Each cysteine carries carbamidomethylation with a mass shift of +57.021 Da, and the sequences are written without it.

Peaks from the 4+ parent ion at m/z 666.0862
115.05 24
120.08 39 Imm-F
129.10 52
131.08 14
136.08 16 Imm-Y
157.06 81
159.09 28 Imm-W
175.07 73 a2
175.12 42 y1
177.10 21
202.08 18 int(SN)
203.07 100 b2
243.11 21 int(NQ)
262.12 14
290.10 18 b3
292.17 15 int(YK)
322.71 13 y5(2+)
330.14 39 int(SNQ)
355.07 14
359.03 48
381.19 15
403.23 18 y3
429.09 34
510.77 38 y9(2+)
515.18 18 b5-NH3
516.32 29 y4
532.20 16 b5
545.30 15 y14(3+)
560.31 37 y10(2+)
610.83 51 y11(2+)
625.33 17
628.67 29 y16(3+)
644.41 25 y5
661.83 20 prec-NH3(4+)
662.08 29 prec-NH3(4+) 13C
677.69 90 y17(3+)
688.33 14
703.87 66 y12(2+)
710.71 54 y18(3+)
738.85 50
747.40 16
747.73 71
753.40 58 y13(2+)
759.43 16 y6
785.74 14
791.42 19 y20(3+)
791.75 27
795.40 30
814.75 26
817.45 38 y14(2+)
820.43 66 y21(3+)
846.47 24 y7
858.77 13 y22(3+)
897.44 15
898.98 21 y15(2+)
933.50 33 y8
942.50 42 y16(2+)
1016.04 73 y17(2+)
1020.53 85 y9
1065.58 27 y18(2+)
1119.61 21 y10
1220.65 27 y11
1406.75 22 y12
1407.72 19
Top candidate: SDSNQVFSYKVWTVSSSDKLLDR
Match probability: 99%
PTMs: none
Chemical formula: C117H181N31O40
Theoretical neutral mass: 2660.3082 Da
Mass error: +2.8 ppm
Protein's organism: Homo sapiens
Precursor neutral mass: 2660.316 Da

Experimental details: Source species: Homo sapiens. Digest: trypsin. Which fragmentation method? HCD.